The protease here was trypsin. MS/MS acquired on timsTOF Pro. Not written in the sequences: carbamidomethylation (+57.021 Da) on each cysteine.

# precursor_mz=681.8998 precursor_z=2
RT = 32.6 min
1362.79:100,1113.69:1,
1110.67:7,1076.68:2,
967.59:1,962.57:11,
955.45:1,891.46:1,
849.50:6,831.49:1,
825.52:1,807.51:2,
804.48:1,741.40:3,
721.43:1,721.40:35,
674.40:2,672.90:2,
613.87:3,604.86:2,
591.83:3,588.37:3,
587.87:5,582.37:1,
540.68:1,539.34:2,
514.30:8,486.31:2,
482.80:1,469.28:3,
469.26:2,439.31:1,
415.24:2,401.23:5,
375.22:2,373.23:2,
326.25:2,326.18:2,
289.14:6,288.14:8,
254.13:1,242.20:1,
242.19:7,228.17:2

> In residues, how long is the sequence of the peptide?
13 residues in total.

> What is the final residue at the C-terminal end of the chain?
H (histidine).

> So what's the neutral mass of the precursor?
1361.785 Da, obtained as 2 × (m/z − 1.00728).

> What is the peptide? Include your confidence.
GMVIIKPGSVKPH, 99%

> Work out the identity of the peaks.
[(288.14, "b3"), (326.25, "internal VII"), (401.23, "b4"), (469.28, "internal PGSVK"), (514.30, "b5"), (587.87, "y11^2"), (672.90, "parent-18^2"), (721.40, "y7"), (831.49, "y8-18"), (849.50, "y8"), (962.57, "y9"), (1110.67, "b11")]

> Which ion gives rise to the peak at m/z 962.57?
The peak at m/z 962.57 is the ion y9, which here means the last 9 residues (IKPGSVKPH), charge 1+.

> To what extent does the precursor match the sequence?
Referenced to the computed m/z of 681.8999, the error is -0.2 ppm.

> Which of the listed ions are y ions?
y7, y8, y9 and y11.

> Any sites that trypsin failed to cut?
No.